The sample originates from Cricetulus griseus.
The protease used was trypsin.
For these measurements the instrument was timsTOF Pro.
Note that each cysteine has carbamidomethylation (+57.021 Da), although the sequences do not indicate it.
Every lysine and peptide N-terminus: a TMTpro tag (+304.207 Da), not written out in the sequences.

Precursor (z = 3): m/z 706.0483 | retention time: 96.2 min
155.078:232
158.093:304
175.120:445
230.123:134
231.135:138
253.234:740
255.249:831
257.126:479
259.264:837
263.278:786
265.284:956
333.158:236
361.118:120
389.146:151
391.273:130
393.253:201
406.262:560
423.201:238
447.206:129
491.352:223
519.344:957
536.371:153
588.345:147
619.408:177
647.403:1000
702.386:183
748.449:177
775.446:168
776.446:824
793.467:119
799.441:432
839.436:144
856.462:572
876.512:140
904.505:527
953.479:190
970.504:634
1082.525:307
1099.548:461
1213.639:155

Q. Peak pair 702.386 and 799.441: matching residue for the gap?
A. The spacing comes out at 97.055. That corresponds to proline (P), residue mass 97.053.

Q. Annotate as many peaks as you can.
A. 175.120 y_1, 588.345 y_5, 702.386 y_6, 799.441 y_7, 856.462 y_8, 970.504 y_9, 1099.548 y_10, 406.262 b_1, 519.344 b_2, 647.403 b_3, 776.446 b_4, 904.505 b_5, 158.093 y_1-NH3, 839.436 y_8-NH3, 953.479 y_9-NH3, 1082.525 y_10-NH3, 491.352 a_2, 619.408 a_3, 748.449 a_4, 876.512 a_5

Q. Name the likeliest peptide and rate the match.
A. TLQEQLENGPNTQLAR (prob. 99%)

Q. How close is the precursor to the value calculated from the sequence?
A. The mass error is -0.7 ppm, as the calculated m/z is 706.0488.

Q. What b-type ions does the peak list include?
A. b1, b2, b3, b4 and b5.

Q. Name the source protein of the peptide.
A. Ribosome-binding protein 1 (I79_001876, G3GVX1), residues 879 to 894 (shared; other genes: 2).

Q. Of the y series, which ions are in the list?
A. y1, y5, y6, y7, y8, y9 and y10.